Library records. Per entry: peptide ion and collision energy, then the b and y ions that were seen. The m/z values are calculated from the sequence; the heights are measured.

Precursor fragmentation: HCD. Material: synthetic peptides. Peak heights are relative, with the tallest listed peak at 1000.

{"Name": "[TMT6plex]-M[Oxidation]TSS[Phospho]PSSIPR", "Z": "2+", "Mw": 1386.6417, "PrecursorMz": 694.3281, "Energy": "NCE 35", "data": [[175.119,120,"y1"],[272.172,400,"y2"],[377.206,70,"b1"],[385.256,120,"y3"],[472.288,90,"y4"],[478.253,30,"b2"],[559.320,10,"y5"],[565.285,20,"b3"],[656.373,1000,"y6"],[910.403,20,"y8"],[1011.451,10,"y9"]]}

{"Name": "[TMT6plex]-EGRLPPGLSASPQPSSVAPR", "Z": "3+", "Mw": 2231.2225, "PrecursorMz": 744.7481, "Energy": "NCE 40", "data": [[172.108,40,"y3^2+"],[175.119,210,"y1"],[272.172,220,"y2"],[286.671,350,"b3^2+"],[343.209,180,"y3"],[357.201,30,"y7^2+"],[359.213,110,"b1"],[391.740,50,"b5^2+"],[416.234,70,"b2"],[440.266,40,"b6^2+"],[468.777,130,"b7^2+"],[513.272,20,"y10^2+"],[525.319,110,"b8^2+"],[529.309,130,"y5"],[568.835,300,"b9^2+"],[572.335,200,"b3"],[592.307,30,"y12^2+"],[604.353,200,"b10^2+"],[616.341,180,"y6"],[647.869,400,"b11^2+"],[677.360,10,"y14^2+"],[685.419,70,"b4"],[713.394,1000,"y7"],[760.425,290,"b13^2+"],[774.412,80,"y16^2+"],[841.453,130,"y8"],[852.468,30,"b15^2+"],[895.984,30,"b16^2+"],[936.546,70,"b7"],[937.516,110,"y19^2+"],[938.505,600,"y9"],[1025.537,210,"y10"],[1029.563,40,"b19^2+"],[1049.630,40,"b8"],[1096.575,120,"y11"],[1136.662,60,"b9"],[1183.607,170,"y12"],[1207.700,50,"b10"],[1294.732,110,"b11"],[1296.691,40,"y13"],[1353.712,70,"y14"],[1450.765,110,"y15"],[1519.843,50,"b13"],[1547.818,140,"y16"],[1660.902,20,"y17"]]}

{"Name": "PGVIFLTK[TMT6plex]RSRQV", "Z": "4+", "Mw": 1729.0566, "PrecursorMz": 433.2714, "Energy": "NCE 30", "data": [[155.081,60,"b2"],[254.150,30,"b3"],[367.234,10,"b4"],[455.284,50,"y9^3+"],[492.979,190,"y10^3+"],[514.302,10,"b5"],[526.001,190,"y11^3+"],[545.009,1000,"y12^3+"],[608.888,10,"y8^2+"],[682.422,30,"y9^2+"],[738.964,40,"y10^2+"]]}

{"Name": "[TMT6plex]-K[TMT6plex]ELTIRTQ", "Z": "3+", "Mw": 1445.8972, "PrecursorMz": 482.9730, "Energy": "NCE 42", "data": [[147.076,260,"y1"],[248.124,190,"y2"],[294.218,130,"b1^2+"],[358.739,560,"b2^2+"],[404.225,60,"y3"],[415.281,420,"b3^2+"],[465.805,1000,"b4^2+"],[517.309,80,"y4"],[522.347,260,"b5^2+"],[618.357,140,"y5"],[731.441,180,"y6"],[860.484,110,"y7"],[930.602,40,"b4"]]}

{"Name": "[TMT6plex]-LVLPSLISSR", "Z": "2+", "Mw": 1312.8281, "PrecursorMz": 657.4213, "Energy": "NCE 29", "data": [[175.119,300,"y1"],[262.151,30,"y2"],[343.254,820,"b1"],[349.183,40,"y3"],[442.323,690,"b2"],[555.407,930,"b3"],[739.492,100,"b5"],[759.436,1000,"y7"],[852.576,350,"b6"],[872.520,680,"y8"],[965.660,340,"b7"],[971.588,980,"y9"],[1052.692,120,"b8"],[1139.724,110,"b9"]]}

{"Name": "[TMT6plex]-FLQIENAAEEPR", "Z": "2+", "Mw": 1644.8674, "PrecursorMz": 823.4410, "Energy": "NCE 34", "data": [[175.119,120,"y1"],[272.172,1000,"y2"],[377.239,350,"b1"],[401.214,110,"y3"],[490.323,170,"b2"],[530.257,10,"y4"],[601.294,30,"y5"],[618.381,200,"b3"],[672.331,30,"y6"],[731.465,80,"b4"],[786.374,70,"y7"],[860.508,70,"b5"],[915.417,60,"y8"],[974.551,40,"b6"],[1028.501,50,"y9"],[1045.588,40,"b7"],[1116.625,30,"b8"],[1156.559,50,"y10"],[1245.668,50,"b9"],[1269.643,60,"y11"],[1374.710,40,"b10"]]}

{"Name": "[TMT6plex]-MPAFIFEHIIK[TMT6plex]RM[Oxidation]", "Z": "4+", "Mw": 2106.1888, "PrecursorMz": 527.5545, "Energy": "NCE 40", "data": [[348.218,70,"y6^3+"],[361.211,660,"b1"],[396.752,50,"y4^2+"],[440.255,30,"y8^3+"],[453.294,90,"y5^2+"],[458.263,80,"b2"],[521.823,140,"y6^2+"],[529.301,1000,"b3"],[586.345,200,"y7^2+"],[659.879,230,"y8^2+"],[676.369,810,"b4"],[716.421,60,"y9^2+"],[789.453,180,"b5"],[936.521,20,"b6"],[1065.564,40,"b7"]]}

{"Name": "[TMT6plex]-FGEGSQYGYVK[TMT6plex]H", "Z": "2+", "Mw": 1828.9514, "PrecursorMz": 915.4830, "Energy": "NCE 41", "data": [[156.077,450,"y1"],[377.239,550,"b1"],[434.260,330,"b2"],[513.335,850,"y2"],[563.303,620,"b3"],[612.403,220,"y3"],[620.324,280,"b4"],[707.356,450,"b5"],[775.466,110,"y4"],[832.488,280,"y5"],[835.415,950,"b6"],[995.551,120,"y6"],[998.478,580,"b7"],[1055.500,1000,"b8"],[1218.563,790,"b9"],[1317.631,300,"b10"]]}

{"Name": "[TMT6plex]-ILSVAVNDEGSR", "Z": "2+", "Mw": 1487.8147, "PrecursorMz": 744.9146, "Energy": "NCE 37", "data": [[175.119,230,"y1"],[262.151,20,"y2"],[319.172,400,"y3"],[343.254,680,"b1"],[448.215,1000,"y4"],[456.338,370,"b2"],[543.370,390,"b3"],[563.242,60,"y5"],[642.439,330,"b4"],[677.285,80,"y6"],[713.476,520,"b5"],[776.353,100,"y7"],[812.544,190,"b6"],[847.390,260,"y8"],[926.587,70,"b7"],[946.459,160,"y9"],[1033.491,440,"y10"],[1041.614,300,"b8"],[1146.575,710,"y11"],[1170.657,80,"b9"],[1227.678,20,"b10"]]}

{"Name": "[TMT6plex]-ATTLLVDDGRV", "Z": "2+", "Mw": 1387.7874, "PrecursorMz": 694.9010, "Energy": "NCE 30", "data": [[301.207,154,"b1"],[331.209,1000,"y3"],[402.255,92,"b2"],[446.236,508,"y4"],[503.303,77,"b3"],[561.263,31,"y5"],[616.387,169,"b4"],[636.361,185,"b10^2+"],[660.331,31,"y6"],[729.471,185,"b5"],[773.415,46,"y7"],[828.539,92,"b6"],[886.499,15,"y8"],[943.566,200,"b7"],[987.547,31,"y9"],[1058.593,261,"b8"],[1088.595,62,"y10"]]}

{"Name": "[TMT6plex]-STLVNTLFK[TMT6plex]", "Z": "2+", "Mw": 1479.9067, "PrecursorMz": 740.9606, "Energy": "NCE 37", "data": [[317.202,450,"b1"],[376.276,810,"y1"],[418.250,680,"b2"],[523.344,770,"y2"],[531.334,1000,"b3"],[532.339,230,"y7^2+"],[630.402,720,"b4"],[636.428,350,"y3"],[737.476,360,"y4"],[744.445,480,"b5"],[845.493,470,"b6"],[851.519,670,"y5"],[950.587,360,"y6"],[958.577,350,"b7"],[1063.671,150,"y7"],[1105.646,160,"b8"],[1164.719,150,"y8"]]}

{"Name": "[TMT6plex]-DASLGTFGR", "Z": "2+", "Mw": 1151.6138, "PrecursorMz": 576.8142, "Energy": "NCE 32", "data": [[175.119,560,"y1"],[232.140,90,"y2"],[345.197,770,"b1"],[379.209,100,"y3"],[416.234,220,"b2"],[480.257,60,"y4"],[503.266,390,"b3"],[537.278,240,"y5"],[616.350,350,"b4"],[650.362,130,"y6"],[673.372,450,"b5"],[737.394,260,"y7"],[774.419,710,"b6"],[808.431,1000,"y8"],[921.488,220,"b7"],[978.509,290,"b8"]]}

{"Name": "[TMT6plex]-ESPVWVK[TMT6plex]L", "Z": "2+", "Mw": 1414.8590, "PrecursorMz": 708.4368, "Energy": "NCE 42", "data": [[359.213,40,"b1"],[446.245,1000,"b2"],[489.360,650,"y2"],[543.298,310,"b3"],[588.428,340,"y3"],[642.366,500,"b4"],[642.889,30,"b7^2+"],[774.508,230,"y4"],[828.445,250,"b5"],[927.514,80,"b6"],[970.629,110,"y6"]]}